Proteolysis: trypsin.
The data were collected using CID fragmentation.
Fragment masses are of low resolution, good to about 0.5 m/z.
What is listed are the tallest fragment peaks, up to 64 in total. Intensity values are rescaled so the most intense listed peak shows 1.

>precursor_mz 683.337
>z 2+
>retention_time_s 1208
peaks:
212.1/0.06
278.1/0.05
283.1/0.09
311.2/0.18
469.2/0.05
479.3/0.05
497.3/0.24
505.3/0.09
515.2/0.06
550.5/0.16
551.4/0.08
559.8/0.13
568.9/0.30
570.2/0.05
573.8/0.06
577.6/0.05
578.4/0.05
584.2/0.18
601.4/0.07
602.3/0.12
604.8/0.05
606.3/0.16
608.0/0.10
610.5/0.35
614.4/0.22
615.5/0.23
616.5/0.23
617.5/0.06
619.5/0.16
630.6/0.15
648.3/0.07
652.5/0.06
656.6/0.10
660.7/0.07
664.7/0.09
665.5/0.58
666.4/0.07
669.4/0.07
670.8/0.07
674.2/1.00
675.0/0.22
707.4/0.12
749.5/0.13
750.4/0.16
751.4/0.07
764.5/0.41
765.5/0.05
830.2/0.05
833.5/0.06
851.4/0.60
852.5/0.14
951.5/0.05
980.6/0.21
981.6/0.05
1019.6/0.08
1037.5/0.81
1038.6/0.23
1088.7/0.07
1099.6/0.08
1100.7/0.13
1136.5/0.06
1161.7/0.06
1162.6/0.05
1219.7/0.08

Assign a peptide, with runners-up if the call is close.
AGTVGESGTTNLMK
Estimated probability: 0.99
Competing matches: -

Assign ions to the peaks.
212.1 = b3-18; 278.1 = y2; 311.2 = b4-18; 497.3 = b6-18; 505.3 = y4; 515.2 = b6; 568.9 = y11^2+; 584.2 = b7-18; 602.3 = b7; 606.3 = y5; 610.5 = y12-18^2+; 619.5 = y12^2+; 674.2 = p-18^2+; 707.4 = y6; 764.5 = y7; 765.5 = y7 iso1; 851.4 = y8; 852.5 = y8 iso1; 980.6 = y9; 981.6 = y9 iso1; 1019.6 = y10-18; 1037.5 = y10; 1038.6 = y10 iso1; 1136.5 = y11

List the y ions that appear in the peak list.
y2, y4, y5, y6, y7, y8, y9, y10, y11 and y12.

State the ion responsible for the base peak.
Ion p-18^2+ is the peak at m/z 674.2: the whole peptide after loss of water.

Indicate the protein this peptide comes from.
Pyruvate kinase (pyk, P80885), residues 455 to 468.